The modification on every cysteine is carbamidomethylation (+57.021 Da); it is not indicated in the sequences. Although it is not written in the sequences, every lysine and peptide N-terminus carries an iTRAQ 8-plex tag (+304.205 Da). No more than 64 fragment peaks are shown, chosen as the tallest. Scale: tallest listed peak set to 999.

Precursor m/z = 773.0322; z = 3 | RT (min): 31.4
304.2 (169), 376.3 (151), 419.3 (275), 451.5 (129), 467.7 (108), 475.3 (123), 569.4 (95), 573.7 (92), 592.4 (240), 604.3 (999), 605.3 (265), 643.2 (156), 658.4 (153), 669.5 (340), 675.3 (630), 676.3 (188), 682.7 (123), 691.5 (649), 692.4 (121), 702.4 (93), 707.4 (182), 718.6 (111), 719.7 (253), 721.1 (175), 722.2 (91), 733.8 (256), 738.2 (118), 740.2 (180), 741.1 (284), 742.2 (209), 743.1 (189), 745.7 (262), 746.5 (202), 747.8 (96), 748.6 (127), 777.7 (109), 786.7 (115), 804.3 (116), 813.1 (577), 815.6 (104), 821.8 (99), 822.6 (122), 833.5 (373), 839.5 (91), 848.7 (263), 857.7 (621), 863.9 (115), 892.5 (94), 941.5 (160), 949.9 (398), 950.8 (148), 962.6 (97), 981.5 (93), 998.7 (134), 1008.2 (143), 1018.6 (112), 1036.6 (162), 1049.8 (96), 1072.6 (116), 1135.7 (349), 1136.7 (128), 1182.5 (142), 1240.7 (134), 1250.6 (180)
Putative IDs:
- SSIVSNGSVDSM(ox)SAAGQDER, probability 0.99
Modifications: oxidation on M12 | Chemical formula: C84[13C]7H153N28[15N]O39S | Intensity explained: 55% | Backbone bonds with an ion: 12 of 19 | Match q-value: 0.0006 | Order not shown by the fragments: S1-I3, S5-N6, G7-S8, D10-S11, G16-Q17, E19-R20
Peak assignments:
- y2, 304.2
- y3, 419.3
- b3, 592.4
- y5, 604.3
- y5 M+1, 605.3
- y6-NH3, 658.4
- b11 2+, 669.5
- y6, 675.3
- y6 M+1, 676.3
- b4, 691.5
- b4 M+1, 692.4
- y7, 746.5
- b13 2+, 786.7
- b14-H2O 2+, 813.1
- y8, 833.5
- b15 2+, 857.7
- b6, 892.5
- b17 2+, 949.9
- b18-H2O 2+, 998.7
- b8, 1036.6
- b9, 1135.7
- b9 M+1, 1136.7
- y11, 1182.5

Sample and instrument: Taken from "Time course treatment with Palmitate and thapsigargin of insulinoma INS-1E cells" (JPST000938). Sample organism: Rattus rattus. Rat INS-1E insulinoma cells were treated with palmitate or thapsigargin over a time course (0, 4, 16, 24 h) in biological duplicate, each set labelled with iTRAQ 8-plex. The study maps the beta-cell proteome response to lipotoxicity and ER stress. Conditions of this sample: material: INS-1E insulinoma cells; strain: INS-1E. Digestion enzyme: trypsin. Acquired on LTQ Orbitrap Velos with CID. MS2 resolution: low (0.5 m/z tolerance).